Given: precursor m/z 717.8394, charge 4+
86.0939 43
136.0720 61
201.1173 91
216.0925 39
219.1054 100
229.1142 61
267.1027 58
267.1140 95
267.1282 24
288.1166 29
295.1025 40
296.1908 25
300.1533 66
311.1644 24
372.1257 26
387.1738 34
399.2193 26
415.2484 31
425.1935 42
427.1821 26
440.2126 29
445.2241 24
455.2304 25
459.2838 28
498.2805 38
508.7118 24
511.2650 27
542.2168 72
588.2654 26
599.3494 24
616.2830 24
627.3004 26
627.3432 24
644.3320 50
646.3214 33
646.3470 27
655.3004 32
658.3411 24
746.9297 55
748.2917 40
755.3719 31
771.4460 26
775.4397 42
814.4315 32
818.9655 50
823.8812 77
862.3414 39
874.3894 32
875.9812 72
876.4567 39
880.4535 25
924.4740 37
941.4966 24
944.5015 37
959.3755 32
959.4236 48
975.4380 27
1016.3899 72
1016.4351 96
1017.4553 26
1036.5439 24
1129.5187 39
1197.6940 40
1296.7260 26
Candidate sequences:
  DLAVVTQSAEAPAEEDLLGPNC[Carbamidomethyl]YYDK (prob. 0.90)
Chemical formula: C124H190N30O46S
Calculated monoisotopic mass: 2867.3171 Da
Share of listed intensity explained: 18%
Cleavages seen: 11 of 25
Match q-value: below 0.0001
Source protein: Protein LSM14 homolog B (LSM14B, Q9BX40)
Location: 289-314
Organism: Homo sapiens
Precursor neutral mass: 2867.328 Da
Order taken from the database: D1-L2, V5-T6, Q7-S8, A9-L17, Y23-K26
Identified fragments:
86.0939 43 Imm-L/I
136.0720 61 ?
201.1173 91 ?
216.0925 39 ?
219.1054 100 ?
229.1142 61 b2
267.1027 58 ?
267.1140 95 ?
267.1282 24 ?
288.1166 29 ?
295.1025 40 ?
296.1908 25 ?
300.1533 66 b3
311.1644 24 ?
372.1257 26 ?
387.1738 34 ?
399.2193 26 b4
415.2484 31 ?
425.1935 42 ?
427.1821 26 ?
440.2126 29 ?
445.2241 24 ?
455.2304 25 ?
459.2838 28 ?
498.2805 38 ?
508.7118 24 y8 2+
511.2650 27 ?
542.2168 72 ?
588.2654 26 y4
599.3494 24 b6
616.2830 24 ?
627.3004 26 ?
627.3432 24 ?
644.3320 50 ?
646.3214 33 ?
646.3470 27 ?
655.3004 32 ?
658.3411 24 ?
746.9297 55 ?
748.2917 40 y5
755.3719 31 ?
771.4460 26 ?
775.4397 42 ?
814.4315 32 b8
818.9655 50 ?
823.8812 77 ?
862.3414 39 y6
874.3894 32 ?
875.9812 72 ?
876.4567 39 ?
880.4535 25 ?
924.4740 37 ?
941.4966 24 ?
944.5015 37 ?
959.3755 32 y7
959.4236 48 ?
975.4380 27 ?
1016.3899 72 ?
1016.4351 96 ?
1017.4553 26 ?
1036.5439 24 ?
1129.5187 39 y9
1197.6940 40 ?
1296.7260 26 ?

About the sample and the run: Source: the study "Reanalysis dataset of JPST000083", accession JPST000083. The sample material stems from Homo sapiens. iPSC protein digest analysed without prefractionation on a two-meter monolithic silica C18 capillary column coupled to a TripleTOF 5600; data searched with ProteinPilot, X!Tandem and Comet against UniProt/Swiss-Prot human. The proteins underwent trypsin digestion. The mass spectrometer was TripleTOF 5600.